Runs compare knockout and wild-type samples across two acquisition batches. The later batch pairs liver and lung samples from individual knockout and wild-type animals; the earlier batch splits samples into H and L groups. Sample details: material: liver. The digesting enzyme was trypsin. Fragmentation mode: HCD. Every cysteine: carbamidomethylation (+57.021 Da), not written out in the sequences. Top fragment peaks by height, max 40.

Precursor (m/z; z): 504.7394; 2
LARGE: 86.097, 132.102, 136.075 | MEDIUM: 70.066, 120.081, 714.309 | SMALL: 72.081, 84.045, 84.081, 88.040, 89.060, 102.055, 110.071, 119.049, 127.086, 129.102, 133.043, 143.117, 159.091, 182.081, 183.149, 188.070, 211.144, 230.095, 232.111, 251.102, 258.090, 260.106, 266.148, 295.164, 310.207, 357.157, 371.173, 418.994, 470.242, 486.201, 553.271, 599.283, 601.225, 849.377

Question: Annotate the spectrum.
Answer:
y1 +L 132.102
y2 +Y 295.164
b2 +LP 211.144
b3 +C 371.173
b4 +V 470.242
b5 +E 599.283
b6 +D 714.309
a2 183.149
internal-PC-28 230.095
internal-CV-28 232.111
internal-PC 258.090
internal-CV 260.106
internal-PCV 357.157
internal-PCVE 486.201
internal-PCVED 601.225
immonium P 70.066
immonium V 72.081
immonium E-18 84.045
immonium L/I 86.097
immonium D 88.040
immonium E 102.055
immonium C(cam) 133.043
immonium Y 136.075

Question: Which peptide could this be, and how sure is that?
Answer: {"LPCVEDYL": 0.99}